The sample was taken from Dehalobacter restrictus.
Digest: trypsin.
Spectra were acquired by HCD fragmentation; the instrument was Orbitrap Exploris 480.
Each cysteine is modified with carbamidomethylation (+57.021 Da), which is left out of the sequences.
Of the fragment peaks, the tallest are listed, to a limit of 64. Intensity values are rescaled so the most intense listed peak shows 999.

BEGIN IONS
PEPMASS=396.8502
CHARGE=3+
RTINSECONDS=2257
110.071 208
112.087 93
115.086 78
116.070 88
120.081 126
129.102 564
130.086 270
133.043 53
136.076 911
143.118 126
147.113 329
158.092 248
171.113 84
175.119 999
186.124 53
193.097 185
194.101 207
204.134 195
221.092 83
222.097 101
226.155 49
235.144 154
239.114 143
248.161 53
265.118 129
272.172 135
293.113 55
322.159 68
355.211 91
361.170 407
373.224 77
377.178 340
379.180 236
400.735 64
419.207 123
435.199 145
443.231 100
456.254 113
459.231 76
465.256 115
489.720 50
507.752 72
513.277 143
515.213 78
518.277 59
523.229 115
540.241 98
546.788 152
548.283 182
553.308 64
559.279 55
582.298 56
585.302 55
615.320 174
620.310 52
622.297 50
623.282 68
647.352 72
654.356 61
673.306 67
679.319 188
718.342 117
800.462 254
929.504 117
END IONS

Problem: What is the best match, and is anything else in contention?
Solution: KPFM[Oxidation]EYSDR - 99%

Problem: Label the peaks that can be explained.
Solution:
- 112.087: imm(R-NH3)
- 120.081: imm(F)
- 136.076: imm(Y)
- 158.092: y1-NH3
- 175.119: y1
- 226.155: b2
- 355.211: b3-H2O
- 373.224: b3
- 377.178: y3
- 540.241: y4
- 585.302: b5-CH4SO
Likely also present: RLAGDCVM[Oxidation]PR (3+, m/z 397.53): y2 272.172, y3 419.207, b5 513.277, y4 518.277, b6 673.306